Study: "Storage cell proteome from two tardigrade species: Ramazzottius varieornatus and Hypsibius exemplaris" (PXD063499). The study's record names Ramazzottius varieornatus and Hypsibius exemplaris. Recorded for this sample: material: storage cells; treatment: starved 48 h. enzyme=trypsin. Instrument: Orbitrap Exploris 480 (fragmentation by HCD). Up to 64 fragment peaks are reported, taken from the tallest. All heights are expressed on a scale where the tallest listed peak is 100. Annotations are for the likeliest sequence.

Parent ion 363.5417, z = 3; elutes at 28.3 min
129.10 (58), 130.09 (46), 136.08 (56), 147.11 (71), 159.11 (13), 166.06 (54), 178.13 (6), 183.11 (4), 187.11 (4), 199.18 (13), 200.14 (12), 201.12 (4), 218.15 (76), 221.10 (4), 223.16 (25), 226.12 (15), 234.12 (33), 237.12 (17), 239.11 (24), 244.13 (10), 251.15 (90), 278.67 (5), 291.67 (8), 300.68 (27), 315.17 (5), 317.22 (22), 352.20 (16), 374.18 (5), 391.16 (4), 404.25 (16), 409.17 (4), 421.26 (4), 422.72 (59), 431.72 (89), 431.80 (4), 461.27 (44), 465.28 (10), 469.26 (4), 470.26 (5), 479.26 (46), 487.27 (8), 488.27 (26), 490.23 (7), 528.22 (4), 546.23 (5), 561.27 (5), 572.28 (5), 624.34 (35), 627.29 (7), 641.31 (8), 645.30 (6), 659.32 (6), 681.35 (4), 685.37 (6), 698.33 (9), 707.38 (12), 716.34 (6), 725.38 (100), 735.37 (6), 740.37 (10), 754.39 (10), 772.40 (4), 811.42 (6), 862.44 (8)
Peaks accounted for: 129.10: y1-H2O; 130.09: y1-NH3; 136.08: imm(Y); 147.11: y1; 159.11: y3(2+); 187.11: int(SV); 199.18: a2; 200.14: y2-H2O; 201.12: y2-NH3; 218.15: y2; 221.10: int(HT-H2O); 223.16: int(IH-CO); 226.12: int(GSV-H2O); 239.11: int(HT); 244.13: int(GSV); 251.15: int(IH); 315.17: int(GSVA); 317.22: y3; 352.20: int(IHT); 404.25: y4; 409.17: int(TYGS); 422.72: y8-H2O(2+); 431.72: y8(2+); 461.27: y5; 465.28: b4; 479.26: y9-H2O(2+); 488.27: y9(2+); 624.34: y6; 685.37: b6; 707.38: y7-H2O; 725.38: y7; 754.39: b7-H2O; 772.40: b7; 862.44: y8
Possible identities: {"IIHTYGSVAK": 0.99}
Mods: none; Molecular formula: C50H81N13O14; Monoisotopic mass: 1087.6026 Da; Precursor mass error: +0.6 ppm; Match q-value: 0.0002; Protein match: Uncharacterized protein (RvY_06960, A0A1D1V3P4); Organism: Ramazzottius varieornatus; Observed mass: 1087.603 Da; Order not shown by the fragments: none